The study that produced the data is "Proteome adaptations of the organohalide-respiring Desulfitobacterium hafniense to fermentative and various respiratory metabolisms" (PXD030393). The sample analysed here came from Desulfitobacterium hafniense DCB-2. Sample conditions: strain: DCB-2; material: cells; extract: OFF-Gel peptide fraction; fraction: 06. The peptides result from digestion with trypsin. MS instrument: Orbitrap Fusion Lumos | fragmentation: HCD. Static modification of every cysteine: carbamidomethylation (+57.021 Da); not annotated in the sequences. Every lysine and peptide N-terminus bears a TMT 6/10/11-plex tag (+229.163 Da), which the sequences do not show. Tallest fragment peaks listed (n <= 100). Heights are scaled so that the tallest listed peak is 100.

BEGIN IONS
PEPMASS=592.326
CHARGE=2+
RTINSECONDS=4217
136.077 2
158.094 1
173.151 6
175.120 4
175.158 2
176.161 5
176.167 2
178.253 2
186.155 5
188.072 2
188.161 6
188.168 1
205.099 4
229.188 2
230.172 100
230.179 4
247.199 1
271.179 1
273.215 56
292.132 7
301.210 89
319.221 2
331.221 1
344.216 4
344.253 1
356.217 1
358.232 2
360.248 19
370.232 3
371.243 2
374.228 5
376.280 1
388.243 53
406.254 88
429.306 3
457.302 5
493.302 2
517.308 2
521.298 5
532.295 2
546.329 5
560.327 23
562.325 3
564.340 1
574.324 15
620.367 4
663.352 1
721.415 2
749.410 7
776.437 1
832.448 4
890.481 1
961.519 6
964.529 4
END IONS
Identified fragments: Y immonium at 136.077, y1-NH3+ at 158.094, y1+ at 175.120, tag ion at 230.172, y2-NH3+ at 271.179, b1+ at 344.216, y3-CH4SO+ at 371.243, a2+ at 429.306, b2+ at 457.302, precursor-CH4SO++ at 560.327, b3+ at 620.367, y5-CH4SO+ at 663.352, a4+ at 721.415, b4+ at 749.410, y6-CH4SO+ at 776.437, b5-CH4SO+ at 832.448
Top candidate: NIYEM(+15.99)IR - 0.90
PTMs: oxidation on M5
Chemical formula: C49[13C]4H87N12[15N]O15S
Calculated mass: 1182.6270 Da
Protein match: GntR domain protein (Dhaf_4519, B8FWM2)
Position in protein: 204-210
Measured neutral mass: 1182.637 Da
Stretches of unproven order: M5-I6